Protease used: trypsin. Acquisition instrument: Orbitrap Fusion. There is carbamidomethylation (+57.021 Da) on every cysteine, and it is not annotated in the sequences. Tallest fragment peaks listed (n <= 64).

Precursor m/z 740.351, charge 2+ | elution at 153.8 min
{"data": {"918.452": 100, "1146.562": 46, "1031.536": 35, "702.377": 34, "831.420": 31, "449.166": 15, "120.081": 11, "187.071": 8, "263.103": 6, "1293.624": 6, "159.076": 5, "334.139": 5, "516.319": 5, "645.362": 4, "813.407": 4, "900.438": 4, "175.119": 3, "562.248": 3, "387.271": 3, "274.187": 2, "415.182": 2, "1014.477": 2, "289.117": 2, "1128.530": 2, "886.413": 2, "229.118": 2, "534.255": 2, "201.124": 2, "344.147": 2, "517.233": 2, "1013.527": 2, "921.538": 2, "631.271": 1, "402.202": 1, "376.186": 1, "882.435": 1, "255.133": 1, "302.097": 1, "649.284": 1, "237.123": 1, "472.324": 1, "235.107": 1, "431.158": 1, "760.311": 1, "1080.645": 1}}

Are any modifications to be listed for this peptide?
The answer is no.

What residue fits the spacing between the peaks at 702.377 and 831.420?
The observed gap, 129.043, agrees with the residue mass of glutamate (E), 129.043.

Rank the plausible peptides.
DAFDLSEGEEIVR
Match probability: 99%

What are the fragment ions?
918.452 y8, 1146.562 y10, 1031.536 y9, 702.377 y6, 831.420 y7, 449.166 b4, 120.081 immonium F, 187.071 b2, 263.103 int(FD), 1293.624 y11, 159.076 a2, 334.139 b3, 516.319 y4, 645.362 y5, 813.407 y7-H2O, 900.438 y8-H2O, 175.119 y1, 562.248 b5, 387.271 y3, 274.187 y2, 229.118 int(DL), 534.255 a5, 201.124 int(LS), 1013.527 y9-H2O, 631.271 b6-H2O, 376.186 int(FDL), 649.284 b6, 235.107 int(FD-CO), 431.158 b4-H2O, 760.311 b7-H2O

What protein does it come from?
Lysine--tRNA ligase (lysS, A0A2I1I1U7), residues 335 to 347 (shared; other genes: 1).

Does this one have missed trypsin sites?
None present.

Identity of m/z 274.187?
m/z 274.187: y2, the last 2 residues (VR), charge 1+.